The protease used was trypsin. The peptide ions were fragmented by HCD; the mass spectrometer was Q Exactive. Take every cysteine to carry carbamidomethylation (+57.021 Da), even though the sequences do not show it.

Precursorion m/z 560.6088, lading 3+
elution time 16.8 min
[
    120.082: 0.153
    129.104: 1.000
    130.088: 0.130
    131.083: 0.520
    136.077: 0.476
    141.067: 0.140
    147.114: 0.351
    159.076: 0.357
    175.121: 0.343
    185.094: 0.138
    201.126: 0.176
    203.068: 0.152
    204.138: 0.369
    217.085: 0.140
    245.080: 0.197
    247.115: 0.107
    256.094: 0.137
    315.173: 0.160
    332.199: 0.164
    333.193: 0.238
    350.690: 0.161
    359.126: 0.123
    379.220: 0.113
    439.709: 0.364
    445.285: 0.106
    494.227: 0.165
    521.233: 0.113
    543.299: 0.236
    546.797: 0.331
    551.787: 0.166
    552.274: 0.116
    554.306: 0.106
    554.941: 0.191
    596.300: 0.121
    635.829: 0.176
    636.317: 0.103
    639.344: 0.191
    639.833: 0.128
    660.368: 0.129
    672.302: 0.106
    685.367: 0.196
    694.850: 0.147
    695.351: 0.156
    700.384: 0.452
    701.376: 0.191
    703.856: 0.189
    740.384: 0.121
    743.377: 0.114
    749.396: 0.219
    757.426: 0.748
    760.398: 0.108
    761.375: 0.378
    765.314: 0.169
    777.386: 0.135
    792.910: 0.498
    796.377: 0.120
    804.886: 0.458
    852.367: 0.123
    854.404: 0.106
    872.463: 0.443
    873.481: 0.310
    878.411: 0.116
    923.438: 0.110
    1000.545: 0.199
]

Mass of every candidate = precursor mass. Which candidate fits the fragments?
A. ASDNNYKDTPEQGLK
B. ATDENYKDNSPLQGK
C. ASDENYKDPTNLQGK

C, i.e. ASDENYKDPTNLQGK. The counts of b and y ions that match are 6 for A, 5 for B and 13 for C.

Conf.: firm
Fragment assignments:
147.114 y1
204.138 y2
332.199 y3
445.285 y4
660.368 y6
757.426 y7
379.220 y7 2+
872.463 y8
1000.545 y9
639.344 y11 2+
703.856 y12 2+
761.375 y13 2+
804.886 y14 2+
159.076 b2
129.104 y1-H2O
130.088 y1-NH3
315.173 y3-NH3
740.384 y7-NH3
694.850 y12-H2O 2+
695.351 y12-NH3 2+
796.377 y14-NH3 2+
141.067 b2-H2O
256.094 b3-H2O
131.083 a2
554.941 precursor-NH3 3+
359.126 DEN internal
136.077 imm Y